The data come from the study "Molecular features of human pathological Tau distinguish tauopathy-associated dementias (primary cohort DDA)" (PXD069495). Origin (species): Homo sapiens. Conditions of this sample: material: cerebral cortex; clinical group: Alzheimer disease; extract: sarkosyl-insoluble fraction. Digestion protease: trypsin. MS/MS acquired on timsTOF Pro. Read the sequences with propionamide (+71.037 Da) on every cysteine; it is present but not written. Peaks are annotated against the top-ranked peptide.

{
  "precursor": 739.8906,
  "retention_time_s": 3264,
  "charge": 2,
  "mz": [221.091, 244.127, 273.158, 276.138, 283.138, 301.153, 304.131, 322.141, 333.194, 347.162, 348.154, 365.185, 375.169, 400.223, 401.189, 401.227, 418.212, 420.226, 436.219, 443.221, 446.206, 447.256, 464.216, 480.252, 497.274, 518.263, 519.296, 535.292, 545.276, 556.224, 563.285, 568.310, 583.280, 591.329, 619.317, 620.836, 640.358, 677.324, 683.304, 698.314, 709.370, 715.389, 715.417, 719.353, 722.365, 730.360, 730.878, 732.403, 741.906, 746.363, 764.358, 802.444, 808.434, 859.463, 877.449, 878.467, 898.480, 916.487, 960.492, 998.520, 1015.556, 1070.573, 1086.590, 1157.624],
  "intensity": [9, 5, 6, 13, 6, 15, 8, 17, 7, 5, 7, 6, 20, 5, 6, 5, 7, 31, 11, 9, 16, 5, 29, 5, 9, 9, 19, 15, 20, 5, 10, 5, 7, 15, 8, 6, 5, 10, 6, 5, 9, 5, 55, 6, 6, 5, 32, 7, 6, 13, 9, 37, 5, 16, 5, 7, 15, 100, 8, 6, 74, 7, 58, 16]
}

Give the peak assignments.
- b2+, 221.091
- VNS internal, 301.153
- b3-H2O+, 304.131
- b3+, 322.141
- y2+, 333.194
- b4-H2O+, 375.169
- y3+, 420.226
- a5+, 436.219
- b5-H2O+, 446.206
- b5+, 464.216
- y4+, 519.296
- y10-NH3++, 535.292
- b6-H2O+, 545.276
- b6+, 563.285
- y12-H2O++, 620.836
- b7+, 677.324
- y6+, 715.417
- p-H2O++, 730.878
- b8+, 764.358
- y7+, 802.444
- y8-H2O+, 898.480
- y8+, 916.487
- b10+, 960.492
- y9-NH3+, 998.520
- y9+, 1015.556
- y10+, 1086.590
- y11+, 1157.624

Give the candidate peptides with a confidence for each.
YGTAAVNSPVVSWK
Estimated probability: 99%

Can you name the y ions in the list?
y2, y3, y4, y6, y7, y8, y9, y10 and y11.